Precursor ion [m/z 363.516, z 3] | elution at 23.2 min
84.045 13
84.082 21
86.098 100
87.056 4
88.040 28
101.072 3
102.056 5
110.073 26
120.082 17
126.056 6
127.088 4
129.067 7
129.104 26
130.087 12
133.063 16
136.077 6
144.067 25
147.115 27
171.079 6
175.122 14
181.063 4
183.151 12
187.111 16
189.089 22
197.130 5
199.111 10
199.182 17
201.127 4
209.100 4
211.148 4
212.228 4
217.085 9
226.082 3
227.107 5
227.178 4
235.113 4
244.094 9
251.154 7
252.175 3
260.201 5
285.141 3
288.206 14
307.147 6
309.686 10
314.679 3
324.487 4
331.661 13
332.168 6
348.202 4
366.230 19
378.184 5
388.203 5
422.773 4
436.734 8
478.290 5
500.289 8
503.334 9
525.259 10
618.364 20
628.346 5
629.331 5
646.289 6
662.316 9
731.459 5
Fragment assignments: 147.12 is y1 +K | 307.15 is y2 +C[Carbamidomethyl] | 378.18 is y3 +A | 525.26 is y4 +F | 662.32 is y5 +H | 331.66 is y5++ | 388.20 is y6++ +L | 436.73 is y7++ +P | 217.09 is b2 +DT | 129.10 is y1-H2O | 130.09 is y1-NH3 | 88.04 is a1 | 189.09 is a2 | 183.15 is PL-CO internal | 199.11 is TP internal | 211.15 is PL internal | 251.15 is LH internal | 285.14 is HF internal | 84.08 is imm. K-NH3 | 86.10 is imm. L/I | 110.07 is imm. H | 120.08 is imm. F
Suggested sequence: DTPLHFAC[Carbamidomethyl]K
Probability correct: 99%
Elemental formula: C48H73N13O14S | Theoretical neutral mass: 1087.5121 Da | Matched intensity: 54% | Bonds covered: 7 of 8 | Protein match: Ankyrin repeat and LEM domain-containing protein 2 (ANKLE2, Q86XL3) | Species: Homo sapiens | Precursor neutral mass: 1087.526 Da | Residues the ladder does not order: D1-T2

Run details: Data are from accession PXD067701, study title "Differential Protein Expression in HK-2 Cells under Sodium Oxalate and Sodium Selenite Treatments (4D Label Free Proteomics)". Taxonomy: Homo sapiens. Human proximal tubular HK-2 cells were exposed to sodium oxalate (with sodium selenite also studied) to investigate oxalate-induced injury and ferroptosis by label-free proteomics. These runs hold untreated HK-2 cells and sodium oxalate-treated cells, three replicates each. Sample conditions: strain: HK-2; material: cells. Digestion was done with trypsin. Spectra were acquired by HCD fragmentation; the instrument was Q Exactive.